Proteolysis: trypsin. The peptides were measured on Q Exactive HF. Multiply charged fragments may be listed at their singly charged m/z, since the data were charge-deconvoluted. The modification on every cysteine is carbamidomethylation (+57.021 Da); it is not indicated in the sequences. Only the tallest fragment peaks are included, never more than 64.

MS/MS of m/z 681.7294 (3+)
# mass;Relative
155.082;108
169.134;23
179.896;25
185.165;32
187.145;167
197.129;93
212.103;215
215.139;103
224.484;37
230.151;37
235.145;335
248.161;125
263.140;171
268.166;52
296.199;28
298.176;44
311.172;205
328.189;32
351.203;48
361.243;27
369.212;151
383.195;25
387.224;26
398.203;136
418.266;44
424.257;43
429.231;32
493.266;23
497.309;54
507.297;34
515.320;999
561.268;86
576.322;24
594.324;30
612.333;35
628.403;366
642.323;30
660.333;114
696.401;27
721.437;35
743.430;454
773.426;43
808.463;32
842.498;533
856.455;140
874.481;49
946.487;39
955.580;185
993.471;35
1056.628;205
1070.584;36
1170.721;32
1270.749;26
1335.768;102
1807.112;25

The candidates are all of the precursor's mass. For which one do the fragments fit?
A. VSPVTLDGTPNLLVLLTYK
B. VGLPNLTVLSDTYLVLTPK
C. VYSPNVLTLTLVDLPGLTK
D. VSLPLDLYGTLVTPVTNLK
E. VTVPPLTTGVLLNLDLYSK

The answer is C, VYSPNVLTLTLVDLPGLTK. b and y ions with a match: 0 for A, 0 for B, 15 for C, 0 for D and 1 for E.

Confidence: firm
Fragment annotation: internal-PG 155.082 | internal-LT-28 187.145 | internal-LT-18 197.129 | internal-PN 212.103 | internal-LT 215.139 | y_2-18 230.151 | a_2 235.145 | y_2 248.161 | b_2 263.140 | internal-LPG 268.166 | internal-PNV 311.172 | internal-LVD 328.189 | y_3 361.243 | internal-PGLT 369.212 | internal-DLPG 383.195 | internal-SPNV 398.203 | y_4 418.266 | internal-PNVL 424.257 | y_5-18 497.309 | y_5 515.320 | b_5 561.268 | y_6 628.403 | b_6-18 642.323 | b_6 660.333 | y_7 743.430 | b_7 773.426 | y_8 842.498 | b_8-18 856.455 | b_8 874.481 | y_9 955.580 | y_10 1056.628 | b_10-18 1070.584 | y_12 1270.749